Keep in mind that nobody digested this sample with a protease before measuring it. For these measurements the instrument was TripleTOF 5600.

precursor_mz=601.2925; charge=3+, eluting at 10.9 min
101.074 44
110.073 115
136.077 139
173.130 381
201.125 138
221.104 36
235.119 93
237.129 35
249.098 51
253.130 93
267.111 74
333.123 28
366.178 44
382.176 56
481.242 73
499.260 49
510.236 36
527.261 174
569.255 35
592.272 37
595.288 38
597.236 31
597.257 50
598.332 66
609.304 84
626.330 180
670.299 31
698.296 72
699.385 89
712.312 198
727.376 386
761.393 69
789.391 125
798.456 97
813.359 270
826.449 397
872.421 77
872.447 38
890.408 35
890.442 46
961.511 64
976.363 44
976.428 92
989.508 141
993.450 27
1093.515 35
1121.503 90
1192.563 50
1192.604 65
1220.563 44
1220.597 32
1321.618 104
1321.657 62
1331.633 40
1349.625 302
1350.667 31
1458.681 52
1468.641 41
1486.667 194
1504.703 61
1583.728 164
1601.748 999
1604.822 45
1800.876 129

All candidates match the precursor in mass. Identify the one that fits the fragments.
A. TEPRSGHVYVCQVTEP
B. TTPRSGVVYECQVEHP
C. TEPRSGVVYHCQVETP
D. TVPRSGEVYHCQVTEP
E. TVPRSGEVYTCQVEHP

Option E. b and y ion matches: 0 for A, 9 for B, 5 for C, 9 for D and 15 for E.

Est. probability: 0.99
Interpreted peaks: {"imm(H)": 110.073, "imm(Y)": 136.077, "a2": 173.130, "b2": 201.125, "y2-H2O": 235.119, "EH-H2O internal": 249.098, "y2": 253.130, "EH internal": 267.111, "TCQ internal": 333.123, "VEH internal": 366.178, "y3": 382.176, "y4": 481.242, "PRSGE internal": 527.261, "y5-NH3": 592.272, "parent-H2O^3": 595.288, "b6": 598.332, "y5": 609.304, "PRSGEV internal": 626.330, "a7": 699.385, "y6": 712.312, "b7": 727.376, "a8": 798.456, "y7": 813.359, "b8": 826.449, "a9": 961.511, "y8": 976.428, "b9": 989.508, "b12": 1321.618, "y13-H2O": 1486.667, "y13": 1504.703, "y14-H2O": 1583.728, "y14": 1601.748}